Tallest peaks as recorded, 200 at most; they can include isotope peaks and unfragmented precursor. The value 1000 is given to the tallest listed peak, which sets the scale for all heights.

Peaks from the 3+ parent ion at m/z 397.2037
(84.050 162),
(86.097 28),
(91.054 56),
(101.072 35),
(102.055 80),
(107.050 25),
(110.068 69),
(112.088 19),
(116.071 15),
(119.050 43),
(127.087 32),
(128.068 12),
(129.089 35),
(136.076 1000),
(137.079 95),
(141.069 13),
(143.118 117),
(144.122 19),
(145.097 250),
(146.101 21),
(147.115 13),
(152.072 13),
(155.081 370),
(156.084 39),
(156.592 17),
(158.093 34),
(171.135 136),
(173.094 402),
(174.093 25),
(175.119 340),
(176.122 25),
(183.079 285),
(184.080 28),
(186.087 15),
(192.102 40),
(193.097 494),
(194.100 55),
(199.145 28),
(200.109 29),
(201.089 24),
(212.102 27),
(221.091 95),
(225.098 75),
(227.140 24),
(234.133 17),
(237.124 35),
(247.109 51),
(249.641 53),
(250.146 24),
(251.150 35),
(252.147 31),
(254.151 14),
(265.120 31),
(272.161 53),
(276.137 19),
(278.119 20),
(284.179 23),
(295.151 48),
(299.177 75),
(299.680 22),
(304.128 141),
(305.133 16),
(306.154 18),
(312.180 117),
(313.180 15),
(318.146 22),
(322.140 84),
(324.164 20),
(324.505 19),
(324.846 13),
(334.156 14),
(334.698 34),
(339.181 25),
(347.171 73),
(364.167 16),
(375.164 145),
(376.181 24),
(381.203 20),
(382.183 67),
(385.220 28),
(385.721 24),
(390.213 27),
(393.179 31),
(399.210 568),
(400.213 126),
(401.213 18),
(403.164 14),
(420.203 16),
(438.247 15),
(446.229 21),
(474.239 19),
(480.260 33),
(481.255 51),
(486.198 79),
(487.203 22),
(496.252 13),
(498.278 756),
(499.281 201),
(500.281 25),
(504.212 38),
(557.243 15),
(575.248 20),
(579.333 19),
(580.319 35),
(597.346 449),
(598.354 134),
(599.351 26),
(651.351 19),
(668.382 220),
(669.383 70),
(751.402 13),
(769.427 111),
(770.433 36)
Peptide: EAGYTAVVSHR 99%
Modified residues: none
Calculated mass: 1188.5887 Da
Precursor error: +0.4 ppm
Matched intensity: 74%
Backbone bonds with an ion: 8 of 10
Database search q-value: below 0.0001
Protein: Enolase (eno, Q04KG2)
Neutral mass: 1188.589 Da
Order not shown by the fragments: E1-A2, G3-Y4
Fragment ions:
102.06: a1
112.09: immonium R-NH3
136.08: immonium Y
137.08: immonium Y M+1
156.59: y2^2
158.09: y1-NH3
173.09: a2
175.12: y1
176.12: y1 M+1
183.08: b2-H2O
184.08: b2-H2O M+1
193.10: int(GY-CO)
194.10: int(GY-CO) M+1
199.15: int(VV)
200.11: y3^2
201.09: b2
221.09: int(GY)
225.10: int(SH)
237.12: int(YT-CO)
247.11: int(YT-H2O)
249.64: y4^2
254.15: int(TAV-H2O)
265.12: int(YT)
272.16: int(TAV)
295.15: y2-NH3
299.18: y5^2
299.68: y5^2 M+1
304.13: int(GYT-H2O)
305.13: int(GYT-H2O) M+1
306.15: int(VSH-H2O)
312.18: y2
313.18: y2 M+1
322.14: int(GYT)
324.16: int(VSH)
334.70: y6^2
381.20: y3-H2O
382.18: y3-NH3
385.22: y7^2
385.72: y7^2 M+1
393.18: int(AGYT)
399.21: y3
400.21: y3 M+1
401.21: y3 M+2
403.16: b4-H2O
481.26: y4-NH3
498.28: y4
499.28: y4 M+1
500.28: y4 M+2
504.21: b5-H2O
575.25: b6-H2O
579.33: y5-H2O
580.32: y5-NH3
597.35: y5
598.35: y5 M+1
651.35: y6-NH3
668.38: y6
669.38: y6 M+1
769.43: y7
770.43: y7 M+1

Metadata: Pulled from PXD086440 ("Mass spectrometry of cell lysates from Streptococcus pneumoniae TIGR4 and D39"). The study's record names Streptococcus pneumoniae TIGR4 and Streptococcus pneumoniae D39. Filtered lysates separated on Superdex 75 SEC; fractions 4-5 concentrated (10 kDa cutoff), run on 12% SDS-PAGE, Coomassie-stained bands excised and trypsin-digested; LC-MS/MS on Q Exactive HF. enzyme=trypsin. Instrument of acquisition: Q Exactive HF.